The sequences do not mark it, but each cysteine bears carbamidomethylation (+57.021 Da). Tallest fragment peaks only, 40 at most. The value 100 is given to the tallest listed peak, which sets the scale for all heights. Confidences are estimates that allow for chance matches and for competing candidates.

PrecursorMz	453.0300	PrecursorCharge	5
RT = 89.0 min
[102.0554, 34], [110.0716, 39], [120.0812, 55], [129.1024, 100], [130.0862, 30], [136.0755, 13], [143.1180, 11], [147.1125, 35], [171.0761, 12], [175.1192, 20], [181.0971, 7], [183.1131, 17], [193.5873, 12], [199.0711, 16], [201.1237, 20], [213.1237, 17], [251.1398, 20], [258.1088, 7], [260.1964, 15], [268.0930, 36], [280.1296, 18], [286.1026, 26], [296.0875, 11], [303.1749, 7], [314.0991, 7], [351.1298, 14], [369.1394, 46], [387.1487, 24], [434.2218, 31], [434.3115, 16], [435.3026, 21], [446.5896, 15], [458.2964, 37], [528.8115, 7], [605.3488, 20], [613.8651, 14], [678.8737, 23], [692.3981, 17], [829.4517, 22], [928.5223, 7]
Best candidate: (ac)-M(ox)DSTANEVEAVKVHSFPTLK
Confidence: 0.90
Monoisotopic mass: 2260.1045 Da
Precursor error: +4.0 ppm
Share of listed intensity explained: 48%
Cleavages seen: 8 of 19
Protein match: Protein disulfide-isomerase (P4HB, P07237)
Position in protein: 425-444
Taxon: Homo sapiens
Precursor neutral mass: 2260.114 Da
Order not fixed by the main ion series: M1-E9, A10-V11, S15-F16, P17-T18
Fragment ions:
[102.0554, 34] <imm. E>, [110.0716, 39] <imm. H>, [120.0812, 55] <imm. F>, [129.1024, 100] <y1-H2O>, [130.0862, 30] <y1-NH3>, [136.0755, 13] <unassigned>, [143.1180, 11] <unassigned>, [147.1125, 35] <y1>, [171.0761, 12] <unassigned>, [175.1192, 20] <unassigned>, [181.0971, 7] <unassigned>, [183.1131, 17] <unassigned>, [193.5873, 12] <unassigned>, [199.0711, 16] <unassigned>, [201.1237, 20] <unassigned>, [213.1237, 17] <unassigned>, [251.1398, 20] <unassigned>, [258.1088, 7] <unassigned>, [260.1964, 15] <y2>, [268.0930, 36] <unassigned>, [280.1296, 18] <unassigned>, [286.1026, 26] <unassigned>, [296.0875, 11] <unassigned>, [303.1749, 7] <unassigned>, [314.0991, 7] <unassigned>, [351.1298, 14] <unassigned>, [369.1394, 46] <unassigned>, [387.1487, 24] <unassigned>, [434.2218, 31] <unassigned>, [434.3115, 16] <unassigned>, [435.3026, 21] <unassigned>, [446.5896, 15] <unassigned>, [458.2964, 37] <y4>, [528.8115, 7] <y9^2>, [605.3488, 20] <y11-NH3^2>, [613.8651, 14] <y11^2>, [678.8737, 23] <unassigned>, [692.3981, 17] <y6>, [829.4517, 22] <y7>, [928.5223, 7] <y8>

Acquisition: Source species: Homo sapiens. Recorded for this sample: material: peripheral blood mononuclear cells; treatment: inflammatory stimulation; extract: cytoplasmic protein fraction; method: Q Exactive, shotgun LC-MS/MS. Proteolytic enzyme: trypsin. Which fragmentation method? HCD.